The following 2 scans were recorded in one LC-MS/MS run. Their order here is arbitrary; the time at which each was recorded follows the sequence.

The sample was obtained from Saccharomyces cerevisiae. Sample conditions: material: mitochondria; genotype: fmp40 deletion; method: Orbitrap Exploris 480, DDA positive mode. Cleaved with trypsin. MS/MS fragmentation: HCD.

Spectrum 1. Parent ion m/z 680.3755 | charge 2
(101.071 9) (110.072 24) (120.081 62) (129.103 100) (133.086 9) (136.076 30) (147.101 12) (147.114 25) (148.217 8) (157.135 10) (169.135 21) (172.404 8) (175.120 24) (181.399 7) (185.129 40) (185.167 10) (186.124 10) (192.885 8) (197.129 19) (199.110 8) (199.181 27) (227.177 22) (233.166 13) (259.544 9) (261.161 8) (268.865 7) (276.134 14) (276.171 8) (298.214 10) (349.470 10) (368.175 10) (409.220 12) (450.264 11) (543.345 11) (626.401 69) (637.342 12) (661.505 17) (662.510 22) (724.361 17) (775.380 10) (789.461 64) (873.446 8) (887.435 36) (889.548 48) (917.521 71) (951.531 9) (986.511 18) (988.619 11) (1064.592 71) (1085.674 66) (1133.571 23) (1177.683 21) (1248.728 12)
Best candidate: LLFVYSLDYAR
Conf.: near certain, 99%
Interpreted peaks: 120.081 (F immonium); 136.076 (Y immonium); 175.120 (y1); 199.181 (a2); 227.177 (b2); 409.220 (y3); 637.342 (y5); 724.361 (y6); 887.435 (y7); 951.531 (b8); 986.511 (y8); 1133.571 (y9)
RT (min): 74.0

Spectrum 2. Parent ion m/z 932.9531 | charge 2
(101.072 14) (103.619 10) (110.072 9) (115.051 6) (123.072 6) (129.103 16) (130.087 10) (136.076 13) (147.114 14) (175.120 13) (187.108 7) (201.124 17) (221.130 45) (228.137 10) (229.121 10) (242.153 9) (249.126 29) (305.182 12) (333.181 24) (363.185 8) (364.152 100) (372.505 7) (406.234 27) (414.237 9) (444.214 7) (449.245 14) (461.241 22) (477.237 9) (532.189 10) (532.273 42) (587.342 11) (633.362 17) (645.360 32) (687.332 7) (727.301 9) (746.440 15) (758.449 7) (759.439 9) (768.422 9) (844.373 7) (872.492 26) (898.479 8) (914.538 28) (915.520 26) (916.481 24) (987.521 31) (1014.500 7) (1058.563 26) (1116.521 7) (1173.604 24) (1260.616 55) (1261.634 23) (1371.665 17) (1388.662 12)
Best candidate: TFDLQSDAN(+0.98)NILAQGEK
Conf.: very likely, 95%
Interpreted peaks: 101.072 (Q immonium); 129.103 (y1-H2O); 130.087 (y1-NH3); 147.114 (y1); 201.124 (internal DL-CO); 221.130 (a2); 228.137 (internal NI); 229.121 (internal DL); 242.153 (internal LQ); 249.126 (b2); 333.181 (y3); 364.152 (b3); 444.214 (y4-NH3); 449.245 (a4); 461.241 (y4); 477.237 (b4); 532.273 (y5); 645.360 (y6); 758.449 (y7); 872.492 (y8); 987.521 (y9); 1058.563 (y10); 1173.604 (y11); 1260.616 (y12); 1371.665 (y13-NH3); 1388.662 (y13)
RT (min): 51.6